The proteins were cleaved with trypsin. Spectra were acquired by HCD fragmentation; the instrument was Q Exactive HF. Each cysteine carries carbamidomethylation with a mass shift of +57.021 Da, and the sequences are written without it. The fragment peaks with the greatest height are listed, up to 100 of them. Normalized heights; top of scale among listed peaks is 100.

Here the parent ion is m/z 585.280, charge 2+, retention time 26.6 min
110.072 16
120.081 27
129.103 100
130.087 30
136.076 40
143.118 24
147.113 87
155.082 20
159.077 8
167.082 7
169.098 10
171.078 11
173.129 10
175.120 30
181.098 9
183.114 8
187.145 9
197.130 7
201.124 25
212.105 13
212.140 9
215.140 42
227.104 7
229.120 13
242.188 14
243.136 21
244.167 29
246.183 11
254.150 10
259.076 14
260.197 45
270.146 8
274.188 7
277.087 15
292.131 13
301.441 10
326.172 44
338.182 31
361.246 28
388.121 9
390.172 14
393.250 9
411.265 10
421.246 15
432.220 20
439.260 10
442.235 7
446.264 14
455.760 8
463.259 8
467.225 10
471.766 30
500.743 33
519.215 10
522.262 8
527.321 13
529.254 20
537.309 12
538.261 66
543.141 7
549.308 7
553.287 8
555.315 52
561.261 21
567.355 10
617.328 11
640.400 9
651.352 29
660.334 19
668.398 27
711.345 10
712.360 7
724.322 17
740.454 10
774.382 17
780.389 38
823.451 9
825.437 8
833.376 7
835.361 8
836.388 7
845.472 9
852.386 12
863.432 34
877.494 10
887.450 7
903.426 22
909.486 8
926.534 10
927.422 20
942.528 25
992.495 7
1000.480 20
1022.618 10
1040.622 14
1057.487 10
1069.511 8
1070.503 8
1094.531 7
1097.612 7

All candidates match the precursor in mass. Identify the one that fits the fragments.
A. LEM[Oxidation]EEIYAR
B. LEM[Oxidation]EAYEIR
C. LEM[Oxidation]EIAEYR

It's C: LEM[Oxidation]EIAEYR. Matched b and y ions stand at 8 for A, 8 for B and 11 for C.

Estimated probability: 99%
Interpreted peaks:
mz,ion
538.261,y4
326.172,y5^2
215.140,a2
136.076,Imm-Y
780.389,y6
863.432,y7-64
338.182,y2
175.120,y1
651.352,y5
243.136,b2
927.422,y7
390.172,b3
519.215,b4
467.225,y3